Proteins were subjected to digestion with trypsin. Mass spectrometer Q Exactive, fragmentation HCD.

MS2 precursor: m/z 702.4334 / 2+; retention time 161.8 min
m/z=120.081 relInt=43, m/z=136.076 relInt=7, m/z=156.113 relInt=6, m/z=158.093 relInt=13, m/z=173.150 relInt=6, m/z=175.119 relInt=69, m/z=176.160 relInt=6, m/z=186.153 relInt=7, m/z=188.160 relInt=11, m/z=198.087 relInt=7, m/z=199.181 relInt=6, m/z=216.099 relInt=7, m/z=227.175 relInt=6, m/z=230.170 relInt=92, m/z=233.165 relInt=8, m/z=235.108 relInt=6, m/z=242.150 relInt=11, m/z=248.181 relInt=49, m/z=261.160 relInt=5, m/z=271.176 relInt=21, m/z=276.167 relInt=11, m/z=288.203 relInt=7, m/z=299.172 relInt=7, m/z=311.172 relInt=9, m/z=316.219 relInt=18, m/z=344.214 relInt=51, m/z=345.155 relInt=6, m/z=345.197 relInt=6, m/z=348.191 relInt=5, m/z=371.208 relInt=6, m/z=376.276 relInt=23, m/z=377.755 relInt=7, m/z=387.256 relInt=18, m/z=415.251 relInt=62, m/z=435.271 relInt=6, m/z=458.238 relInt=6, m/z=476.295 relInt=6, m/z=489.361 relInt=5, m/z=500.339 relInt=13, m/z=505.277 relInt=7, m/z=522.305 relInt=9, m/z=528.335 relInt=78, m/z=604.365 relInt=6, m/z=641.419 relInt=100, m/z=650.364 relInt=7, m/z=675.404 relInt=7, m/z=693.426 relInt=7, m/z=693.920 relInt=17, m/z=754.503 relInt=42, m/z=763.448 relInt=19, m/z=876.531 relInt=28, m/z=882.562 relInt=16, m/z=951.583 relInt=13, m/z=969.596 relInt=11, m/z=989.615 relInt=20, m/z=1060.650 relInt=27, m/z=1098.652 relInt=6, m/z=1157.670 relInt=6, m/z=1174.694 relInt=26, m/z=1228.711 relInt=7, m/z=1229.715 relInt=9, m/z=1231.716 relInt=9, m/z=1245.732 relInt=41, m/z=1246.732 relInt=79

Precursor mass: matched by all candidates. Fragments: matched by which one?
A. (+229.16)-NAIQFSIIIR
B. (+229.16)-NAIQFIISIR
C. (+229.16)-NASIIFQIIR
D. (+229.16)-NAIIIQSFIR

The peptide is (+229.16)-NAIIIQSFIR (D).

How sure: 99%
Fragment ions:
120.081,immonium F
158.093,y1-NH3
175.119,y1
198.087,internal QS-H2O
199.181,internal II-CO
216.099,internal QS
227.175,internal II
230.170,whole tag
233.165,internal FI-CO
235.108,internal SF
242.150,internal IQ
261.160,internal FI
271.176,y2-NH3
288.203,y2
316.219,a1
344.214,b1
348.191,internal SFI
387.256,a2
415.251,b2
435.271,y3
500.339,a3
505.277,y4-NH3
522.305,y4
528.335,b3
641.419,b4
650.364,y5
693.426,prec-H2O 2+
693.920,prec-NH3 2+
754.503,b5
763.448,y6
876.531,y7
882.562,b6
951.583,b7-H2O
969.596,b7
989.615,y8
1060.650,y9
1098.652,b8-H2O